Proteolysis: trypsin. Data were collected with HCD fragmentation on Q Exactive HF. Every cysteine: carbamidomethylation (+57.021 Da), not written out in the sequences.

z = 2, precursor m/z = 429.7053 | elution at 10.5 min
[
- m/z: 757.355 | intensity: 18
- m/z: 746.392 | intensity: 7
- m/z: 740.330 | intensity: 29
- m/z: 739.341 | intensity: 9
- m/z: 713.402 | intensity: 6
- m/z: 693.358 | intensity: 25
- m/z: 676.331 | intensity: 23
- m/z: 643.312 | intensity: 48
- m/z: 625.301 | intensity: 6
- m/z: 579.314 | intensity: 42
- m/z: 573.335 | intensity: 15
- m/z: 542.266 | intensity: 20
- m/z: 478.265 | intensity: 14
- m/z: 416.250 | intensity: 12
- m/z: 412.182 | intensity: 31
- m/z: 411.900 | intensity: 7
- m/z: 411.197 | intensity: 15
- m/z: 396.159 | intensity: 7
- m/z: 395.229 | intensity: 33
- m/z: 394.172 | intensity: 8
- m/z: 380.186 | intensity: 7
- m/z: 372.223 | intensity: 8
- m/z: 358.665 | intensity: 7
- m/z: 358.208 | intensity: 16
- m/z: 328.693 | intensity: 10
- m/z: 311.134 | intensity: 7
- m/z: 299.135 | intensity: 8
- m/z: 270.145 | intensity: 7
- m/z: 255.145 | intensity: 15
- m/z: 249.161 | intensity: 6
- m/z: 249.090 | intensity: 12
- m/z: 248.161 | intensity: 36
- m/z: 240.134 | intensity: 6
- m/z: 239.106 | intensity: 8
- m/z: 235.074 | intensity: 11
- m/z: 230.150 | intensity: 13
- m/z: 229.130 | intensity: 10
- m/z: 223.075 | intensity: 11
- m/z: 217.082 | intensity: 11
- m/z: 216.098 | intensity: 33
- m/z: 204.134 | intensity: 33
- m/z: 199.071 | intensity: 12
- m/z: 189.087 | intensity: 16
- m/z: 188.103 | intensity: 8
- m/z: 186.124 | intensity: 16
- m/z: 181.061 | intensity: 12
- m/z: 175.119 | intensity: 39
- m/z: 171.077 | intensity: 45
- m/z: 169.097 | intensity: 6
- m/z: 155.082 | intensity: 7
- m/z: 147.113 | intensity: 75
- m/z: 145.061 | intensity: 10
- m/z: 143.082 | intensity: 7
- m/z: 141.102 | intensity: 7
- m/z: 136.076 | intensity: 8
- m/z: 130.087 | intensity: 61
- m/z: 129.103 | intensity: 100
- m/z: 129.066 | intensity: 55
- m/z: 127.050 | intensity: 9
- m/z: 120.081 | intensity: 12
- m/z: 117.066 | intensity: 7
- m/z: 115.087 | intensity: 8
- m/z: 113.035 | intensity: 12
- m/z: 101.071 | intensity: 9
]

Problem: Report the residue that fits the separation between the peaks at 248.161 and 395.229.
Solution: The spacing of 147.068 matches phenylalanine (F), whose residue mass is 147.068.

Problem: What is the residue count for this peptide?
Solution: A total of 7 residues.

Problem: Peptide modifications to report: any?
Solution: Yes - oxidation on M4.

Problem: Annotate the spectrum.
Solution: [(147.113, "y(1) +K"), (248.161, "y(2) +T"), (395.229, "y(3) +F"), (542.266, "y(4) +M[+15.9949]"), (643.312, "y(5) +T"), (757.355, "y(6) +N"), (216.098, "b(2) +TN"), (129.103, "y(1)-H2O"), (130.087, "y(1)-NH3"), (230.150, "y(2)-H2O"), (478.265, "y(4)-CH4SO"), (579.314, "y(5)-CH4SO"), (625.301, "y(5)-H2O"), (693.358, "y(6)-CH4SO"), (739.341, "y(6)-H2O"), (740.330, "y(6)-NH3"), (199.071, "b(2)-NH3"), (299.135, "b(3)-H2O"), (188.103, "a(2)"), (396.159, "int TM[+15.9949]F"), (120.081, "immonium F")]

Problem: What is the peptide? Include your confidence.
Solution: TNTM[+15.9949]FTK
Certainty: 99%

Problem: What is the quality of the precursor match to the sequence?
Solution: theoretical_mz=429.7049; error=+0.9 ppm.

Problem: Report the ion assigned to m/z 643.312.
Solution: mz=643.312; ion=y(5); description=the last 5 residues (TMFTK), charge 1+